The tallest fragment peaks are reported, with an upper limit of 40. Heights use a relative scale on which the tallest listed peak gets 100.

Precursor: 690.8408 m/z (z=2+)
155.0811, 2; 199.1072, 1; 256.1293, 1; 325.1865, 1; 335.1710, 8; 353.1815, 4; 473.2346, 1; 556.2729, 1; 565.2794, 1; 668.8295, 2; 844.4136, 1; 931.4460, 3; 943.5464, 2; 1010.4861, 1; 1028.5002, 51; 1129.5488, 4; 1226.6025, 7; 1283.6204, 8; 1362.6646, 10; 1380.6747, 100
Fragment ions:
  155.08 b_2
  199.11 PT internal
  256.13 GPT internal
  325.19 a_4
  335.17 b_4-H2O
  353.18 b_4
  473.23 y_5
  556.27 y_12-H2O^2
  565.28 y_12^2
  844.41 y_9
  931.45 y_10
  1010.49 y_11-H2O
  1028.50 y_11
  1129.55 y_12
  1226.60 y_13
  1283.62 y_14
  1380.67 parent
Sequences that fit: {"PGPTPSGTNVGSSGR[+10.0083]": "99%"}
PTMs: a heavy SILAC label on R15
Elemental formula: C49[13C]6H91N15[15N]4O22
Error: +0.1 ppm
Bond coverage: 7 of 14
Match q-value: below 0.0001
Precursor neutral mass: 1379.667 Da
Order not fixed by the main ion series: G7-V10, G11-R15

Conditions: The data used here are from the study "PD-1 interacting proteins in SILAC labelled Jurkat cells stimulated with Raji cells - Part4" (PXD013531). organism=Homo sapiens. Sample conditions: strain: Jurkat T cells with heavy-labelled Raji B cells; material: PD-1-OST affinity-purified complexes from cell lysate; extract: Strep-Tactin affinity purification. The sample was digested using trypsin. Data were collected on Orbitrap Fusion Lumos. Charge deconvolution was applied to those fragments whose charge was readable.